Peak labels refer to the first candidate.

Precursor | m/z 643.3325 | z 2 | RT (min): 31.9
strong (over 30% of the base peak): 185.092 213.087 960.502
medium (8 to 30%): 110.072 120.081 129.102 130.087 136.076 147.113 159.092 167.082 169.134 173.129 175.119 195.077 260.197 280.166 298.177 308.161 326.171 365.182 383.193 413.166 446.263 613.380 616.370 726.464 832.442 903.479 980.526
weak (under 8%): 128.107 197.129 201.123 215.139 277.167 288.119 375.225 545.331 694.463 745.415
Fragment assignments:
y1	147.113
y2	260.197
y3	375.225
y4	446.263
y5	545.331
y6	616.370
y7	745.415
y8	832.442
y9	903.479
y10	960.502
b2	213.087
b3	326.171
b4	383.193
y1-H2O	129.102
y1-NH3	130.087
b2-H2O	195.077
b3-H2O	308.161
b4-H2O	365.182
a2	185.092
a3	298.177
internal-ASE	288.119
Potential peptides:
1) (+26.02)-EGLGASEAVADIK (75%)
Neutral mass: 1284.650 Da

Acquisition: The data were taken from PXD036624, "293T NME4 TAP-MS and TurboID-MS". The sample originates from Homo sapiens. Sample conditions: strain: HEK293T; material: cells; treatment: bait: NME4. Enzyme: trypsin. Fragment spectra were generated by HCD and measured on Q Exactive HF.